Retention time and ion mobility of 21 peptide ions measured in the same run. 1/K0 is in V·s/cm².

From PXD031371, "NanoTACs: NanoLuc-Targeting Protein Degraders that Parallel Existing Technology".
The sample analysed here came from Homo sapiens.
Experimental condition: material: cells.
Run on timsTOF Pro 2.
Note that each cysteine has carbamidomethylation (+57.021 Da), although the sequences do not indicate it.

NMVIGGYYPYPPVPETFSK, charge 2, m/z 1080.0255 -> 1/K0 1.189, RT 98.1 min
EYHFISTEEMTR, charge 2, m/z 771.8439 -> 1/K0 1.000, RT 62.2 min
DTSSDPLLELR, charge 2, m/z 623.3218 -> 1/K0 0.895, RT 83.2 min
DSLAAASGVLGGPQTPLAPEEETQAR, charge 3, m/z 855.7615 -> 1/K0 0.962, RT 90.3 min
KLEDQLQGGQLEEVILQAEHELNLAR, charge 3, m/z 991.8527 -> 1/K0 1.150, RT 110.3 min
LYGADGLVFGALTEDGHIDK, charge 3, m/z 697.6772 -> 1/K0 0.963, RT 96.1 min
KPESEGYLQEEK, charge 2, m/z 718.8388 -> 1/K0 0.952, RT 35.2 min
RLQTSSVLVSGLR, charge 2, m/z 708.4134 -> 1/K0 1.006, RT 59.1 min
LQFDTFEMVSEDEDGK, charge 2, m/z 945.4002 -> 1/K0 1.087, RT 92.8 min
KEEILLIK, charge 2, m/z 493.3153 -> 1/K0 0.835, RT 51.9 min
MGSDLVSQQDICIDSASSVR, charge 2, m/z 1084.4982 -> 1/K0 1.209, RT 80.4 min
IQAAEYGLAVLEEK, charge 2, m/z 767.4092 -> 1/K0 1.017, RT 89.7 min
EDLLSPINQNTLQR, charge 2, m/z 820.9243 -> 1/K0 1.035, RT 79.5 min
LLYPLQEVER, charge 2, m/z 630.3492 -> 1/K0 0.930, RT 81.1 min
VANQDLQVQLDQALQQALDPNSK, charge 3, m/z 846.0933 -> 1/K0 0.996, RT 107.6 min
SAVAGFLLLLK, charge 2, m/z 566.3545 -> 1/K0 0.913, RT 105.6 min
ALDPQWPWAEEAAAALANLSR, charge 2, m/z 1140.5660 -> 1/K0 1.241, RT 116.8 min
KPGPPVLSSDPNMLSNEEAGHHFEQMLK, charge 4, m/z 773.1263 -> 1/K0 0.996, RT 82.8 min
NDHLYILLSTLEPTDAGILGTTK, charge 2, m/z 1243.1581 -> 1/K0 1.304, RT 106.9 min
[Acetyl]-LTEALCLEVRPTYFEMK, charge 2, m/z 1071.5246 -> 1/K0 1.197, RT 80.9 min
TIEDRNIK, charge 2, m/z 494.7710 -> 1/K0 0.807, RT 16.3 min